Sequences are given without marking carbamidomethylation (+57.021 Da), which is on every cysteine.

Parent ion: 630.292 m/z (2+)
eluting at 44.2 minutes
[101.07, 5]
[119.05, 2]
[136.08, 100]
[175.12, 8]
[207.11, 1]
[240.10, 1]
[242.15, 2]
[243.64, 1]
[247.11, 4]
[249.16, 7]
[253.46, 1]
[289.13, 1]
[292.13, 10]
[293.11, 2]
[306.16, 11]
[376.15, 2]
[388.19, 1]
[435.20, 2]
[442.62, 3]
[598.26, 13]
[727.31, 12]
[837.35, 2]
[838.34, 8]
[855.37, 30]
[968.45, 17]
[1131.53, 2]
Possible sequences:
1) GAYLQEYEMR	99%
Chemical formula: C55H82N14O18S; Calculated monoisotopic mass: 1258.5652 Da; Share of listed intensity explained: 90%; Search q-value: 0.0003; Source protein: S-adenosyl-l-methionine hydroxide adenosyltransferase C-terminal domain-containing protein (HMPREF9195_00383, A0AA87TH62); Location: 135-144; Measured neutral mass: 1258.569 Da
Peaks accounted for:
- a2, 101.07
- Y immonium, 136.08
- y1, 175.12
- int. LQ, 242.15
- y2-17, 289.13
- b3, 292.13
- int. EY, 293.11
- y2, 306.16
- y3, 435.20
- y4, 598.26
- y5, 727.31
- y6-18, 837.35
- y6-17, 838.34
- y6, 855.37
- y7, 968.45

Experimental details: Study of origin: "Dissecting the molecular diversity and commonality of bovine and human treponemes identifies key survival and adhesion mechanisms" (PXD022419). Sample conditions: material: cell pellet. The sample was digested using trypsin. Which instrument? Q Exactive.